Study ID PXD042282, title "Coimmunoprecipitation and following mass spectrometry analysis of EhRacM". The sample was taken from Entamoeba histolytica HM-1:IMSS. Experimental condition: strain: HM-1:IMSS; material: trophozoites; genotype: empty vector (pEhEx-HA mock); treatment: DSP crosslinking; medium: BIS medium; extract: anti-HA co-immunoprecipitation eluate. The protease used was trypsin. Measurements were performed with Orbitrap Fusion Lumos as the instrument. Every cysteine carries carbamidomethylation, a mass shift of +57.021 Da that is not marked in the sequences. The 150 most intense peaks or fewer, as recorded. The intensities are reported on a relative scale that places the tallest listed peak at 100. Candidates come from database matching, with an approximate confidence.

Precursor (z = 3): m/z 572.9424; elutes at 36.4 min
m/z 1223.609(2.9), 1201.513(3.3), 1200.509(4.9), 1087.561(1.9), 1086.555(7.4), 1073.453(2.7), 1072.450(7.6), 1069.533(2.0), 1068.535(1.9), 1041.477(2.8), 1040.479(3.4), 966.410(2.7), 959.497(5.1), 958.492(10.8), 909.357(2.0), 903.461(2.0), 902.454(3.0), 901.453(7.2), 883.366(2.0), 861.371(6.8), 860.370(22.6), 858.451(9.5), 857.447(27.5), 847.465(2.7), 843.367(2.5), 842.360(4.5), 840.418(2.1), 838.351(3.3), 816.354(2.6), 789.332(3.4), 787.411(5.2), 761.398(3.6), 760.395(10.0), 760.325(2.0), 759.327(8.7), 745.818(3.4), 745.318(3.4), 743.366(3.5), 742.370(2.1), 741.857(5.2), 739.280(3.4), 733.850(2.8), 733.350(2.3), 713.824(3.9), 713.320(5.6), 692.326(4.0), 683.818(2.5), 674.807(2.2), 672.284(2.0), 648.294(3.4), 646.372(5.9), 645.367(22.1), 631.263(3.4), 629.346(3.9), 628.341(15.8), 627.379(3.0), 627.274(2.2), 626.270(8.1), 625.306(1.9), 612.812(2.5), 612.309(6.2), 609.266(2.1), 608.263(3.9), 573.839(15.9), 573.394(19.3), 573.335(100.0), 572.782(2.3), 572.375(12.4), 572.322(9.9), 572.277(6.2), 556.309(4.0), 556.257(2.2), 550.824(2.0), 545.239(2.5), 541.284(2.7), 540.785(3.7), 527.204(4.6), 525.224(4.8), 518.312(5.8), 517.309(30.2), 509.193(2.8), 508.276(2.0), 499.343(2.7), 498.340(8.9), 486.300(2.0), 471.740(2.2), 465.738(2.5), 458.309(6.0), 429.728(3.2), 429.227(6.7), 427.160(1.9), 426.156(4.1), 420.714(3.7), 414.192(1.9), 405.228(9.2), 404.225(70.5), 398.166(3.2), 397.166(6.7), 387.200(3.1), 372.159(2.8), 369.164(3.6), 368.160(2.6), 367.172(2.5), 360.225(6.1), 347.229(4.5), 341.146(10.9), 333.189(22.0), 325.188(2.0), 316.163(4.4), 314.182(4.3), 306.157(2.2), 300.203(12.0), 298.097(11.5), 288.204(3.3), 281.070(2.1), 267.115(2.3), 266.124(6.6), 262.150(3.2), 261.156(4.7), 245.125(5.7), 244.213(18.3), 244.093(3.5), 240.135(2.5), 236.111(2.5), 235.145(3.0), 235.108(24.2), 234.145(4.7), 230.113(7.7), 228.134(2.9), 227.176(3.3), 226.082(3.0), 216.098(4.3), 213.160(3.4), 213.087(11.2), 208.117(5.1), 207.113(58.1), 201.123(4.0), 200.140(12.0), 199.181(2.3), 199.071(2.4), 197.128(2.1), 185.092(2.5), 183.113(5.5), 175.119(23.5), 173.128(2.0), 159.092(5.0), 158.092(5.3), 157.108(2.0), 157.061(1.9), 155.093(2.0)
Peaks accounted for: y1 175.119, y2 262.150, y3 333.189, y4 404.225, y5 517.309, y6 645.367, y7 760.395, y8 857.447, y8(2+) 429.227, y9 958.492, y10 1086.555, y11 1223.609, y11(2+) 612.309, y12(2+) 692.326, y13(2+) 741.857, b2 235.108, b5 631.263, b6 759.327, b7 860.370, b9 1072.450, b10 1200.509, y1-H2O 157.108, y1-NH3 158.092, y2-NH3 245.125, y4-NH3 387.200, y6-NH3 628.341, y6-H2O(2+) 314.182, y7-NH3 743.366, y8-NH3 840.418, y8-NH3(2+) 420.714, y10-H2O 1068.535, y10-NH3 1069.533, y13-NH3(2+) 733.350, b3-H2O 316.163, b7-H2O 842.360, b11-H2O(2+) 648.294, b12-H2O(2+) 683.818, a2 207.113, PD-CO internal 185.092, PD internal 213.087, DQ-CO internal 216.098, QT internal 230.113, DQ internal 244.093, HQ internal 266.124, CH internal 298.097, PDQ internal 341.146, HQT internal 367.172, VCH internal 397.166, CHQ internal 426.156, VCHQ internal 525.224, CHQT internal 527.204, a2 M+1 208.117, b2 M+1 236.111, VCH internal M+1 398.166, y4 M+1 405.228, CHQ internal M+1 427.160, y8(2+) M+1 429.728, y5 M+1 518.312, y11(2+) M+1 612.812, y6-NH3 M+1 629.346, y6 M+1 646.372, y13-NH3(2+) M+1 733.850, b6 M+1 760.325, y7 M+1 761.398, b7-H2O M+1 843.367, y8 M+1 858.451, b7 M+1 861.371, y9 M+1 959.497, b9 M+1 1073.453, y10 M+1 1087.561, b10 M+1 1201.513
Proposed sequence: AYVCHQTPDQIAASR, 99%
Mods: only the fixed ones
Monoisotopic mass: 1715.8050 Da
Precursor mass error: +0.2 ppm
Protein: glutamine--tRNA ligase (EHI_062700, C4M1P6)
Position in protein: 327-341
Precursor neutral mass: 1715.805 Da